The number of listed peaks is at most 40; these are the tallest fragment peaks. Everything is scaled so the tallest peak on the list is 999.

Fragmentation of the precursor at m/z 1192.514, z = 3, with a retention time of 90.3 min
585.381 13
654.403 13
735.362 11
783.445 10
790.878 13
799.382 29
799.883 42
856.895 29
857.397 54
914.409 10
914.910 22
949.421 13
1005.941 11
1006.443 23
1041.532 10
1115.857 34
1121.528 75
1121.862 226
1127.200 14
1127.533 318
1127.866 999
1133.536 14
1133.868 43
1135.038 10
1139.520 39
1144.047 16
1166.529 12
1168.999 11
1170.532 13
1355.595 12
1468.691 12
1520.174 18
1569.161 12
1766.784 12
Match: [+229.1629]-IIES[+79.9663]EEETNINS[+79.9663]DDEEEEEEYQRK[+229.1629] [0.85]
Modifications: a TMT 6/10/11-plex tag on the N-terminus, phosphorylation on S4, phosphorylation on S12 and a TMT 6/10/11-plex tag on K24; Formula: C136[13C]8H227N33[15N]2O66P2; Calculated mass: 3574.5167 Da; Explained intensity: 12%; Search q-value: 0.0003; From protein: Histone chaperone domain-containing protein (PF3D7_1140200, Q8IHW3); Location: 114-137; Organism: Plasmodium falciparum; Observed mass: 3574.520 Da
Explained peaks:
585.381 13 b3+
654.403 13 b4-H3PO4+
735.362 11 unassigned
783.445 10 b5-H3PO4+
790.878 13 unassigned
799.382 29 y10++
799.883 42 y10++ iso1
856.895 29 y11++
857.397 54 y11++ iso1
914.409 10 y12++
914.910 22 y12++ iso1
949.421 13 unassigned
1005.941 11 y14-H3PO4++
1006.443 23 y14-H3PO4++ iso1
1041.532 10 b7-H3PO4+
1115.857 34 unassigned
1121.528 75 unassigned
1121.862 226 unassigned
1127.200 14 unassigned
1127.533 318 unassigned
1127.866 999 unassigned
1133.536 14 unassigned
1133.868 43 unassigned
1135.038 10 unassigned
1139.520 39 unassigned
1144.047 16 unassigned
1166.529 12 unassigned
1168.999 11 unassigned
1170.532 13 unassigned
1355.595 12 unassigned
1468.691 12 unassigned
1520.174 18 unassigned
1569.161 12 unassigned
1766.784 12 unassigned

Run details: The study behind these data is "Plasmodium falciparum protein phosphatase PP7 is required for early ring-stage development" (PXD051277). This one is from Plasmodium falciparum 3D7. Sample details: strain: 3D7 DiCre PP7-HA:loxP; material: schizonts (saponin-lysed parasite pellet); medium: RPMI 1640 with Albumax II in human erythrocytes; extract: SMOAC phosphopeptide enrichment, basic reversed-phase fractionation; tmt channels: vehicle (DMSO) vs rapamycin-induced PP7 disruption, 5 each; fraction: fraction 4. The sample was digested using trypsin. Fragmentation was carried out by CID, with Orbitrap Eclipse as the instrument.